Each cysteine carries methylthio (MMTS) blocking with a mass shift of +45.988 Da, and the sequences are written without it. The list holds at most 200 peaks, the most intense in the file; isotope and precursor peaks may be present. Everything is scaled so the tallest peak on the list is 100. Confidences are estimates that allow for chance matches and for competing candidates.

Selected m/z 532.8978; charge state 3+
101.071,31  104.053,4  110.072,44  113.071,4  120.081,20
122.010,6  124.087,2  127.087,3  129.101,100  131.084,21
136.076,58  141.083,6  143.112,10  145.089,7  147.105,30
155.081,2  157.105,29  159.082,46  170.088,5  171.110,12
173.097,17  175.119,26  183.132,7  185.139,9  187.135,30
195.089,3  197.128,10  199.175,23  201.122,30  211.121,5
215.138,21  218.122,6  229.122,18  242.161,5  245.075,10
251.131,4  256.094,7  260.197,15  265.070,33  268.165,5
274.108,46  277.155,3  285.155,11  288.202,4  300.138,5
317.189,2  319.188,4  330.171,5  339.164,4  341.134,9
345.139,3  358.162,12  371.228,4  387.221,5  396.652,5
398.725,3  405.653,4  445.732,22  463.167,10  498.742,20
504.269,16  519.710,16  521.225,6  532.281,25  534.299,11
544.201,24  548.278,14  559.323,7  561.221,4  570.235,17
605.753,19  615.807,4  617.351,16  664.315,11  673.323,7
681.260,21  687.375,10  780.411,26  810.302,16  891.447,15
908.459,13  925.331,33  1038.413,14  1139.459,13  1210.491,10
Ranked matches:
1) TGDIATLDEHGYCR | 0.99
Modified residues: only the fixed ones; Monoisotopic mass: 1595.6708 Da; Mass error: +0.5 ppm; Cleavages seen: 9 of 13; Protein: Medium-chain acyl-CoA ligase ACSF2, mitochondrial (ACSF2, A0A8V1AJQ5); Taxon: Gallus gallus; Residues the ladder does not order: T1-D3, G11-C13
Fragment assignments:
  110.072 immonium H
  131.084 a2
  136.076 immonium Y
  175.119 y1
  256.094 b3-H2O
  274.108 b3
  341.134 y5++
  358.162 internal LDE
  396.652 y6-H2O++
  405.653 y6++
  463.167 y7++
  519.710 y8++
  544.201 y4
  570.235 y9++
  605.753 y10++
  681.260 y5
  810.302 y6
  925.331 y7
  1038.413 y8
  1139.459 y9
  1210.491 y10

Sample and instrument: Origin (species): Gallus gallus. Conditions of this sample: strain: specific-pathogen-free White Leghorn; material: spleen; time: 4 days post-infection. Proteolytic enzyme: trypsin. The data come from Q Exactive.